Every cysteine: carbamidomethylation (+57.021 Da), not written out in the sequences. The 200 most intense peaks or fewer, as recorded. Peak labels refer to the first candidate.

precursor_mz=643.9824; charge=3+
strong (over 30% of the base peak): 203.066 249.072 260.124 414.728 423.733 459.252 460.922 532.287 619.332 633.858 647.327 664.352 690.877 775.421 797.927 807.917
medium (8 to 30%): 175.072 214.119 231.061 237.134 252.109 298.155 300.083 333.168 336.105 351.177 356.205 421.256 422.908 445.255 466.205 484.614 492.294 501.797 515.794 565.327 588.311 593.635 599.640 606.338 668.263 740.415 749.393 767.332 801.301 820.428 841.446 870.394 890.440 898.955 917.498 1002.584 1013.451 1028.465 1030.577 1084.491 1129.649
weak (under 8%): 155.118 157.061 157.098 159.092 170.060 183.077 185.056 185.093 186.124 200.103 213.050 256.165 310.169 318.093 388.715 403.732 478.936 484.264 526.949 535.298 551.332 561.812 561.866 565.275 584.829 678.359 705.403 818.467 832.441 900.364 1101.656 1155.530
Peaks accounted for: y2 +DD (249.072); y3 +S (336.105); y7 (801.301); y8 +V (900.364); y9 +I (1013.451); y10 +A (1084.491); y11 +A (1155.530); b2 +AQ (200.103); b3 +R (356.205); b5 +AG (484.264); b6 +Y (647.327); b7 +K (775.421); b8 2+ +A (423.733); b9 +A (917.498); b9 2+ (459.252); b10 +I (1030.577); b10 2+ (515.794); b11 +V (1129.649); b11 2+ (565.327); b12 2+ +H (633.858); b13 2+ +N (690.877); b14 2+ +V (740.415); b15 2+ +D (797.927); b16 2+ +S (841.446); b17 2+ +D (898.955); y2-H2O (231.061); y3-H2O (318.093); b2-NH3 (183.077); b8-H2O 2+ (414.728); b16-H2O 2+ (832.441); b17-NH3 2+ (890.440); a6 (619.332); a10 (1002.584); a11 (1101.656); int DS-CO (175.072); int DS-H2O (185.056); int NV-CO (186.124); int DS (203.066); int NV (214.119); int VH (237.134); int HN (252.109); int AAI (256.165); int VHN (351.177); int AIVH (421.256); int HNVD (466.205)
Candidates, best first:
1) AQRAGYKAAIVHNVDSDD (prob. 90%)
PTMs: none; Calculated mass: 1928.9341 Da; Precursor mass error: -4.5 ppm; Measured neutral mass: 1928.925 Da

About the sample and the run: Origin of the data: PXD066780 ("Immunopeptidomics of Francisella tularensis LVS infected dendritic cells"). MHC-II (I-Ab) complexes were immunoprecipitated with Y-3P antibody, acid-eluted and cleaned by SCX and C18 solid-phase extraction. Bacterial pellets were lysed in SDC and digested with Lys-C/trypsin. Nano-LC C18 reversed phase with positive-mode HCD DDA on a Q Exactive. Undigested sample; no protease applied. These spectra were measured on Q Exactive.